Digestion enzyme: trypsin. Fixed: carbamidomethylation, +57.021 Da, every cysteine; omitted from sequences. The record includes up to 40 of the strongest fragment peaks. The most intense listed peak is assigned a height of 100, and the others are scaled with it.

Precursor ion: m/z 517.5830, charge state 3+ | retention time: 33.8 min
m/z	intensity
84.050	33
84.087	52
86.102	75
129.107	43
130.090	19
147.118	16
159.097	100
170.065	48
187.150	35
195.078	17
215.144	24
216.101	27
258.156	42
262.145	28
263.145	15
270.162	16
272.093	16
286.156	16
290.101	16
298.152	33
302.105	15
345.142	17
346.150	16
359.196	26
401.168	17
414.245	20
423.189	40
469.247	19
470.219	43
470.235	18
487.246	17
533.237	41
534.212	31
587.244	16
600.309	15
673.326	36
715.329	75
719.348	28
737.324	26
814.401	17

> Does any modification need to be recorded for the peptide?
Yes, record oxidation on M10.

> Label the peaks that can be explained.
y3 423.189; y5 737.324; b3 414.245; b5 600.309; b6 715.329; b7 814.401; y4-CH4SO 487.246; y4-H2O 533.237; y4-NH3 534.212; y5-CH4SO 673.326; b2-NH3 298.152; internal VDAD 401.168

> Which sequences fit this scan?
KWVDADVWQM[+15.9949]EK
ID confidence: near certain, 99%

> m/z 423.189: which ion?
m/z 423.189: y3, the last 3 residues (MEK), charge 1+.